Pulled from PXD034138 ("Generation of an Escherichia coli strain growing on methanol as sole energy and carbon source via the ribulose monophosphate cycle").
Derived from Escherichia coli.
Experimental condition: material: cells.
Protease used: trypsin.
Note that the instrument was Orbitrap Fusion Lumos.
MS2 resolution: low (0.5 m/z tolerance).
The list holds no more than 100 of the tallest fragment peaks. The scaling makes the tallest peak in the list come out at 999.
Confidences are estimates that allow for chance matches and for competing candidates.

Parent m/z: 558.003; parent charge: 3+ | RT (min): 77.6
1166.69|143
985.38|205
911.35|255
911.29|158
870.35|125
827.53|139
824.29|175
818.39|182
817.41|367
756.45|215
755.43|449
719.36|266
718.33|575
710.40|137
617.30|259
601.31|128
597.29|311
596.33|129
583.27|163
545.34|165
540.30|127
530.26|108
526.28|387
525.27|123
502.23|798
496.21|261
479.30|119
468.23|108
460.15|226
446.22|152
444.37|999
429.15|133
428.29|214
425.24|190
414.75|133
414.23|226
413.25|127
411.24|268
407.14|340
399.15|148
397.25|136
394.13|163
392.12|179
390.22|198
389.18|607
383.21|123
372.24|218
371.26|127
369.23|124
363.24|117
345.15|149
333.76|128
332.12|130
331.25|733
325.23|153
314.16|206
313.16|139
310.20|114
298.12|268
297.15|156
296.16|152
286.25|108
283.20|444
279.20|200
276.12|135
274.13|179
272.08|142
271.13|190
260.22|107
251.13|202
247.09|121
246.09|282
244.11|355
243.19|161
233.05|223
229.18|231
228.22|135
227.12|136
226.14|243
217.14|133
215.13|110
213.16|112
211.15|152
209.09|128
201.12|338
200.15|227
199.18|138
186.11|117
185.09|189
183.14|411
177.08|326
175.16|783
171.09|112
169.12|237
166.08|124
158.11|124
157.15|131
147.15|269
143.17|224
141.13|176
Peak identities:
| m/z | ion |
|---|---|
| 175.16 | y1+ +R |
| 389.18 | y3+ +TL |
| 502.23 | y4+ +L |
| 617.30 | y5+ +D |
| 718.33 | y6+ +T |
| 817.41 | y7+ +V |
| 143.17 | b2++ +KR |
| 413.25 | b3+ +K |
| 428.29 | b7++ |
| 271.13 | y2-NH3+ |
| 390.22 | y3+ iso1 |
| 719.36 | y6+ iso1 |
| 818.39 | y7+ iso1 |
Peptide matches: {"KRKPTMLVTDLTLR": "99%"}
Intensity explained: 22%; Protein match: Catalase-peroxidase 1 (katG1, Q7A978); Position in protein: 368-381